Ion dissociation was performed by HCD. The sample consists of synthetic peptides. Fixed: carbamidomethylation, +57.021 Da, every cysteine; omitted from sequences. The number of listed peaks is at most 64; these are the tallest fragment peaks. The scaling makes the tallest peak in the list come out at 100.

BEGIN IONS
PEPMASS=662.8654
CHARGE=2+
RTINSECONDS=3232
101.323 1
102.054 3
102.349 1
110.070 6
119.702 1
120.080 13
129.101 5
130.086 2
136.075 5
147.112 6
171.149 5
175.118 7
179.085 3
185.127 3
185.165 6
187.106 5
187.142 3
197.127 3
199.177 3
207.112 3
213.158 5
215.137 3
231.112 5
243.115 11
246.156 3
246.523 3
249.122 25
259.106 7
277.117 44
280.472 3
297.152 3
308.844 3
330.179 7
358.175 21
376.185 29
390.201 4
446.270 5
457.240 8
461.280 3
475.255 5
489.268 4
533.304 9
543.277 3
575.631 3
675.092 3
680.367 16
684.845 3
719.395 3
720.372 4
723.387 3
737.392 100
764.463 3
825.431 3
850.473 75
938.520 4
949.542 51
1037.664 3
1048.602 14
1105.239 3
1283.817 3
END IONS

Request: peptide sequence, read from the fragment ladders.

The neutral mass of the precursor (m/z 662.8654, 2+) is 1323.716 Da.

In the y series, reading runs from the C-terminus and begins at water plus a proton (19.018):
y1 175.118: +156.100 = R
y2 246.156: +71.038 = A
y4 446.270: +200.114 = perhaps L/I + S, or T + V (order unknown)
y5 533.304: +87.034 = S
y6 680.367: +147.063 = F
y7 737.392: +57.025 = G
y8 850.473: +113.081 = L/I
y9 949.542: +99.069 = V
y10 1048.602: +99.060 = V
The last y ion falls 276.12 short of MH+, which corresponds to perhaps E + F (order unknown)

b series, N-terminal residue first, counted from a proton (1.007):
b2 277.117: +276.110 = perhaps E + F (order unknown)
b3 376.185: +99.068 = V
b4 475.255: +99.070 = V

So far the sequence reads {276.110}VVLGFS{200.114}AR, with masses in place of the unread parts. Each L may be isoleucine.

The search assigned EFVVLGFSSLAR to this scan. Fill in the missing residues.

The gap of 276.110 is EF, calculated 276.111.
The gap of 200.114 is SL, calculated 200.116.
Its calculated mass is 1323.719 Da, and the precursor gives 1323.716.

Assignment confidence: 0.99
Fragment assignments:
ion	m/z
y7+	737.392
y8+	850.473
y9+	949.542
b2+	277.117
b3+	376.185
a2+	249.122
b3-H2O+	358.175
y6+	680.367
y10+	1048.602
imm F	120.080
y5+	533.304
b4-H2O+	457.240
b2-H2O+	259.106
y1+	175.118
internal VL-CO	185.165
b4+	475.255
internal VL	213.158
y4+	446.270
y7-NH3+	720.372
y2+	246.156
internal LA	185.127
a1+	102.054